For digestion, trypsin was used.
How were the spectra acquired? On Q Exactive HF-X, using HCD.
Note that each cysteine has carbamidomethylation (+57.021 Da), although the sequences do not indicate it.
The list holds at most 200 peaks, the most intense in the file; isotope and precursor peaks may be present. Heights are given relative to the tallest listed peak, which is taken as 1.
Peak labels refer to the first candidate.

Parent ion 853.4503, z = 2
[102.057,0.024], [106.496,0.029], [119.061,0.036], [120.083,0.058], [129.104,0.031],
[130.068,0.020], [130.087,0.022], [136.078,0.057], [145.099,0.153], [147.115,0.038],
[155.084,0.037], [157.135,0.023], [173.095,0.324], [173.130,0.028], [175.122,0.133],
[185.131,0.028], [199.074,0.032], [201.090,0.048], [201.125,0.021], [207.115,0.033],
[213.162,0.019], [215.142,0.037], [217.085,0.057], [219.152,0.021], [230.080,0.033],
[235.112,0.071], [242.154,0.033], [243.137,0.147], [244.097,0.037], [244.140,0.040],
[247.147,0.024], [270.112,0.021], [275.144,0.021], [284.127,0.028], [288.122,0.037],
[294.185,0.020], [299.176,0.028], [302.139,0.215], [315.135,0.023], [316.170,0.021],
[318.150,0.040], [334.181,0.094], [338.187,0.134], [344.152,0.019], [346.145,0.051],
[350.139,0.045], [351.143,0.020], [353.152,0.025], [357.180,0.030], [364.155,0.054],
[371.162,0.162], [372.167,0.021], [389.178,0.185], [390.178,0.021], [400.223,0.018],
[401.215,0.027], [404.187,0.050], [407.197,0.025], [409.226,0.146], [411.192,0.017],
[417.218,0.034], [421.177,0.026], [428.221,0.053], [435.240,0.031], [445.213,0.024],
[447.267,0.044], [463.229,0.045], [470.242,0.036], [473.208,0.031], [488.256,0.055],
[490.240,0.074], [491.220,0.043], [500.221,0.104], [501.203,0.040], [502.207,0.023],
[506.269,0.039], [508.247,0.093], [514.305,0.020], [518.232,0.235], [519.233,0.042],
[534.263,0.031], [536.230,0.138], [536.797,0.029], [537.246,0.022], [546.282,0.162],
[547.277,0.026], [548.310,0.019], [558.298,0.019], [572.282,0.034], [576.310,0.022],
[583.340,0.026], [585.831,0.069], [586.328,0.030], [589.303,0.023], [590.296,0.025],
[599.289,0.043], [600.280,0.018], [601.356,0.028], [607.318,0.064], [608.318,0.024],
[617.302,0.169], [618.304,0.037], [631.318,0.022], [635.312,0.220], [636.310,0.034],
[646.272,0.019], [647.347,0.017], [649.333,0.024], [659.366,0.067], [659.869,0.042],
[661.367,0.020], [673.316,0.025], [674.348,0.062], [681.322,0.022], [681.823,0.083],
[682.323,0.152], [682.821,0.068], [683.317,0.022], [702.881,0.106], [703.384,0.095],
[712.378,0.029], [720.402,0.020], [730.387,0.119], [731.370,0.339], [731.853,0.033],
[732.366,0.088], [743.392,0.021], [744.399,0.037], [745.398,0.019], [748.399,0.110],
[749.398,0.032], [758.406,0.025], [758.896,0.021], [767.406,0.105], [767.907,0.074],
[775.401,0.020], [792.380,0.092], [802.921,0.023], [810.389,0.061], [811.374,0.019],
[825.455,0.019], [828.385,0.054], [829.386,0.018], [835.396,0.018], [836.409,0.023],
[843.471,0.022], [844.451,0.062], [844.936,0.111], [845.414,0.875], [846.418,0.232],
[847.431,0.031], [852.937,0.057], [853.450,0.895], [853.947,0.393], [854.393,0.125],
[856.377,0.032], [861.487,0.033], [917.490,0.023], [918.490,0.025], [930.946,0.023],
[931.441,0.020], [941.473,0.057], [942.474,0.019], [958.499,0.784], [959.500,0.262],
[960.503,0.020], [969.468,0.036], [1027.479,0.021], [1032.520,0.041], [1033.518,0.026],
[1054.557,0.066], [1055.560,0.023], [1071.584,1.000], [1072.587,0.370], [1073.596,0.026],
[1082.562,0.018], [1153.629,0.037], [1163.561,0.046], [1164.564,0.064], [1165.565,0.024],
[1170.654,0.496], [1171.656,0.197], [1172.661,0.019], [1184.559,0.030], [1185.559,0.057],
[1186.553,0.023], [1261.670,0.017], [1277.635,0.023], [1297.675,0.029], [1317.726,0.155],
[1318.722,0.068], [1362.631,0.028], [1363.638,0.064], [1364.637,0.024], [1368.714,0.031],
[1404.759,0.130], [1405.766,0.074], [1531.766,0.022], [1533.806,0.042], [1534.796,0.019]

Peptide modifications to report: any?
No modifications to list.

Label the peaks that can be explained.
* 102.057 = imm(E)
* 120.083 = imm(F)
* 136.078 = imm(Y)
* 145.099 = a2
* 155.084 = b2-H2O
* 173.095 = b2
* 175.122 = y1
* 199.074 = internal ES-H2O
* 201.090 = internal AE
* 207.115 = internal SF-CO
* 213.162 = internal VL
* 217.085 = internal ES
* 219.152 = internal FV-CO
* 235.112 = internal SF
* 247.147 = internal FV
* 270.112 = internal AES-H2O
* 284.127 = b3-H2O
* 288.122 = internal AES
* 302.139 = b3
* 316.170 = internal SFV-H2O
* 334.181 = internal SFV
* 338.187 = y2
* 346.145 = internal ESF-H2O
* 364.155 = internal ESF
* 371.162 = b4-H2O
* 372.167 = b4-H2O iso1
* 409.226 = y3
* 447.267 = internal SFVL
* 463.229 = internal ESFV
* 518.232 = b5-H2O
* 519.233 = b5-H2O iso1
* 546.282 = y4
* 585.831 = y10²⁺
* 586.328 = y10²⁺ iso1
* 607.318 = a6
* 608.318 = a6 iso1
* 617.302 = b6-H2O
* 618.304 = b6-H2O iso1
* 635.312 = b6
* 636.310 = b6 iso1
* 649.333 = b12²⁺
* 659.366 = y11²⁺
* 659.869 = y11²⁺ iso1
* 674.348 = y5
* 702.881 = y12²⁺
* 703.384 = y12²⁺ iso1
* 720.402 = a7
* 730.387 = b7-H2O
* 731.370 = y6
* 748.399 = b7
* 749.398 = b7 iso1
* 758.406 = y13-H2O²⁺
* 758.896 = y13-NH3²⁺
* 767.406 = y13²⁺
* 767.907 = y13²⁺ iso1
* 802.921 = y14²⁺
* 828.385 = y7-NH3
* 829.386 = y7-NH3 iso1
* 843.471 = b8-H2O
* 844.451 = parent-H2O²⁺
* 844.936 = parent-NH3²⁺
* 845.414 = y7
* 846.418 = y7 iso1
* 853.450 = parent²⁺
* 853.947 = parent²⁺ iso1
* 861.487 = b8
* 941.473 = y8-NH3
* 942.474 = y8-NH3 iso1
* 958.499 = y8
* 959.500 = y8 iso1
* 960.503 = y8 iso2
* 1054.557 = y9-NH3
* 1055.560 = y9-NH3 iso1
* 1071.584 = y9
* 1072.587 = y9 iso1
* 1073.596 = y9 iso2
* 1153.629 = y10-NH3
* 1170.654 = y10
* 1171.656 = y10 iso1
* 1172.661 = y10 iso2
* 1297.675 = b12
* 1317.726 = y11
* 1318.722 = y11 iso1
* 1368.714 = b13
* 1404.759 = y12
* 1405.766 = y12 iso1
* 1531.766 = b14
* 1533.806 = y13

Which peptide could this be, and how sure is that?
- TAESFVLINGQHAYR	99%

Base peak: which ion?
The ion y9 accounts for m/z 1071.584: the last 9 residues (LINGQHAYR), charge 1+.

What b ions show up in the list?
b2, b3, b6, b7, b8, b12, b13 and b14.

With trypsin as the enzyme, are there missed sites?
No, none.

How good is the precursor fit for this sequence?
Calculated m/z: 853.4365; error: +16.2 ppm.